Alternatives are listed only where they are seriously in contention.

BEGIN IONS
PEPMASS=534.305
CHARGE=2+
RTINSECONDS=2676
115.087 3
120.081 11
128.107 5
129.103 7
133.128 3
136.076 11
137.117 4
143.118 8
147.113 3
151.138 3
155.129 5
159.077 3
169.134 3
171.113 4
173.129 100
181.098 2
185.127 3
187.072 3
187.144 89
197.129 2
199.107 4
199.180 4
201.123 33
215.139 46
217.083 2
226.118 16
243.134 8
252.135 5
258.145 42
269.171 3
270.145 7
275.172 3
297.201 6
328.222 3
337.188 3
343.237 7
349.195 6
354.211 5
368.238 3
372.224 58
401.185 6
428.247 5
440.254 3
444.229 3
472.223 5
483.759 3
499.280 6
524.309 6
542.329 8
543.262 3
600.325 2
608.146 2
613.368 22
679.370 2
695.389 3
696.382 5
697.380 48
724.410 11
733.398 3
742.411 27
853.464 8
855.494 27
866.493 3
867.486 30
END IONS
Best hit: TVGLPTAMAAK[Label:13C(6)15N(2)]
P(correct): 99%
Mods: a heavy SILAC label on K11
Bond coverage: 8 of 10
Taxon: Homo sapiens
Neutral mass: 1066.595 Da
Ion assignments: 155.129 (y1); 297.201 (y3); 428.247 (y4); 499.280 (y5); 600.325 (y6); 697.380 (y7); 349.195 (y7++); 867.486 (y9); 201.123 (b2); 258.145 (b3); 137.117 (y1-H2O); 679.370 (y7-H2O); 173.129 (a2); 252.135 (PTA-H2O internal); 270.145 (PTA internal); 401.185 (PTAM internal); 472.223 (PTAMA internal); 543.262 (PTAMAA internal)

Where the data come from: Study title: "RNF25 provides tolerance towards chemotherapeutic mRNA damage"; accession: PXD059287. The sample comes from Homo sapiens. The sample: strain: HAP1; material: cells; dose: 5 µM; time: 4 hours; extract: diGly (ubiquitin remnant) peptide enrichment. The enzyme used for digestion was trypsin. Acquired on Q Exactive Plus with HCD.